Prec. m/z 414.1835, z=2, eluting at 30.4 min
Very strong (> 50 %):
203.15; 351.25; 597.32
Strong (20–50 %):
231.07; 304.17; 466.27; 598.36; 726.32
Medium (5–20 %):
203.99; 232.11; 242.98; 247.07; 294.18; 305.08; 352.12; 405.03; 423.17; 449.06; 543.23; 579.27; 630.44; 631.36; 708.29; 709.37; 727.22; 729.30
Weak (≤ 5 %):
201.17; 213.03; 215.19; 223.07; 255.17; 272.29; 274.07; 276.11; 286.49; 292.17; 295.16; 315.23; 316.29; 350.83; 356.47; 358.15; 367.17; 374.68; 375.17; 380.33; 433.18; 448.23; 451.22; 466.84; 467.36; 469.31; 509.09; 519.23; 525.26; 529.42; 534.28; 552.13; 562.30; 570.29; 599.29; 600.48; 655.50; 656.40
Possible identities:
  TEMDGFK, probability 0.99
Modified residues: none; Molecular formula: C35H54N8O13S; Theoretical neutral mass: 826.3531 Da; Matched intensity: 61%; Termini: one end was not made by the enzyme
Fragment matches: 203.15 is a2 | 213.03 is b2-H2O | 231.07 is b2 | 294.18 is y2 | 351.25 is y3 | 352.12 is y3 13C | 448.23 is y4-H2O | 466.27 is y4 | 534.28 is b5 | 579.27 is y5-H2O | 597.32 is y5 | 598.36 is y5 13C | 708.29 is y6-H2O | 726.32 is y6

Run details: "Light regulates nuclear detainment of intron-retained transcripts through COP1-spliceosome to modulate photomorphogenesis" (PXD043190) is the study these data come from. In terms of species, the sample is from Arabidopsis thaliana. Sample details: genotype: DCS6 overexpression (YFP tag); treatment: immunoprecipitation bait DCS6 (YFP tag). The enzyme used for digestion was trypsin. Mass spectrometer Orbitrap Fusion, fragmentation HCD. Fragments were measured at unit resolution, so match them within 0.5 m/z.